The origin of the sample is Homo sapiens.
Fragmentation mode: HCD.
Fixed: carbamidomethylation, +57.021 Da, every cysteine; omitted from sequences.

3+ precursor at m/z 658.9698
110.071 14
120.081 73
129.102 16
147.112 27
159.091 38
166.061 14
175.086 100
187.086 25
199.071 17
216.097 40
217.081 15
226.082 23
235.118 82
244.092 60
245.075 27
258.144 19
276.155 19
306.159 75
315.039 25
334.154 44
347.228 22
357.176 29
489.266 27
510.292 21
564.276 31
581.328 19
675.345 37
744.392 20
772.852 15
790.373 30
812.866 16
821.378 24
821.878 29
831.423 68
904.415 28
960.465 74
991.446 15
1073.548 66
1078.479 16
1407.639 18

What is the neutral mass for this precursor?
It comes to 1973.888 Da, via (m/z − 1.00728) × 3.

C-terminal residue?
Residue: lysine (K).

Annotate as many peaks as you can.
306.16 a2
120.08 Imm-F
334.15 b2
159.09 Imm-W
675.35 y5
564.28 int PHSIE
790.37 y6
821.88 y14²⁺ iso1
904.42 y7
489.27 y4
147.11 y1
821.38 y14²⁺
258.14 y2-H2O
276.16 y2
1407.64 y12
812.87 y14-NH3²⁺
129.10 y1-H2O
1078.48 y9
991.45 y8
772.85 y13²⁺
110.07 Imm-H

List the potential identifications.
FWPHSIESSNDWNVEK (prob. 99%)